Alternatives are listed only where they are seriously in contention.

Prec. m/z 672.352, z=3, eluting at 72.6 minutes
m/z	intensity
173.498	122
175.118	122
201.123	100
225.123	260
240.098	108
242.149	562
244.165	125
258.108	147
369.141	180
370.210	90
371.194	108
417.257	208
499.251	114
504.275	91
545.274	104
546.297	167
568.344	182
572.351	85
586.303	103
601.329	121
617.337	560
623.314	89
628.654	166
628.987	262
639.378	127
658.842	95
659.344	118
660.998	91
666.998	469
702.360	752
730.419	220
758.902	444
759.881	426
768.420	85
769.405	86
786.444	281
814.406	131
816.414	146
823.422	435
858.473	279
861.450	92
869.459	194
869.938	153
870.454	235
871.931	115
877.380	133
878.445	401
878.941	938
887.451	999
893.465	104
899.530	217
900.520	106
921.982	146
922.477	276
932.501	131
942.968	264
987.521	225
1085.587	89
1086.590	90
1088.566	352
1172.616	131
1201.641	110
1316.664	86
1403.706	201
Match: LQQEISDLTEQIAEGGKR, confident
Modifications: none
Theoretical neutral mass: 2014.0331 Da
Intensity explained: 61%
Backbone bonds with an ion: 14 of 17
Observed mass: 2014.034 Da
Order not shown by the fragments: L1-Q2, G15-K17
Annotation:
| m/z | ion |
|---|---|
| 175.12 | y1 |
| 201.12 | IS internal |
| 225.12 | b2-NH3 |
| 240.10 | QE-H2O internal |
| 242.15 | b2 |
| 258.11 | QE internal |
| 370.21 | b3 |
| 371.19 | QEI internal |
| 417.26 | y4 |
| 499.25 | b4 |
| 546.30 | y5 |
| 601.33 | y11^2 |
| 617.34 | y6 |
| 658.84 | y12^2 |
| 659.34 | y12^2 13C |
| 702.36 | y13^2 |
| 730.42 | y7 |
| 758.90 | y14^2 |
| 823.42 | y15^2 |
| 858.47 | y8 |
| 878.45 | y16-H2O^2 |
| 878.94 | y16-NH3^2 |
| 887.45 | y16^2 |
| 942.97 | y17-NH3^2 |
| 987.52 | y9 |
| 1088.57 | y10 |
| 1201.64 | y11 |
| 1316.66 | y12 |
| 1403.71 | y13 |

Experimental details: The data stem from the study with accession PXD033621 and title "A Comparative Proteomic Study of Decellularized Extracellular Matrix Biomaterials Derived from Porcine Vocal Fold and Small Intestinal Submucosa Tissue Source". The analysed material came from Sus scrofa. Conditions of this sample: material: vocal fold; treatment: native (not decellularized). Protease for the digest: trypsin. Acquisition was done on Orbitrap Fusion.